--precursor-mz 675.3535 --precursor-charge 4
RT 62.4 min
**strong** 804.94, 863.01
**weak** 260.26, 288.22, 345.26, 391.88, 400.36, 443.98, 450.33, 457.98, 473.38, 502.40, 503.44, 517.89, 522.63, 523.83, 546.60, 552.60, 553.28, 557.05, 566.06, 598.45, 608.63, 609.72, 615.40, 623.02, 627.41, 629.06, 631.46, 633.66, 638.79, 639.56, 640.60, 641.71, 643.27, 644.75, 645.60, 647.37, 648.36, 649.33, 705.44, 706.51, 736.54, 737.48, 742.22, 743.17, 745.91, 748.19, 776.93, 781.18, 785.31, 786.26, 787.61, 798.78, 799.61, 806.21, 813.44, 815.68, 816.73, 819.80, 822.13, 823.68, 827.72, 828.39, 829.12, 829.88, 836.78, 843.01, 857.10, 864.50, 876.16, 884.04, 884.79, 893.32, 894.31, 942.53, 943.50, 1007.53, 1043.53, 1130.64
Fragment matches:
736.54  y13++
785.31  y14++
523.83  y14+++
828.39  y15++
893.32  y16++
942.53  y17++
288.22  b2
798.78  y22-H2O+++ or y22-NH3+++
Top hit: IC(pam)GLQTKVESPQGLRDDTALNNVR (70%)
Precursor neutral mass: 2697.385 Da

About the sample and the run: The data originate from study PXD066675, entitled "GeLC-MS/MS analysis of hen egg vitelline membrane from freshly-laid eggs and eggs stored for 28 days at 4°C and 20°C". Sample: Gallus gallus. Sample details: strain: Lohmann Tradition laying hens; material: egg vitelline membrane; time: 28 days storage; treatment: storage at 4 °C. Protein digestion was performed with trypsin. MS used: LTQ Orbitrap Velos. MS2 resolution: low (0.5 m/z tolerance).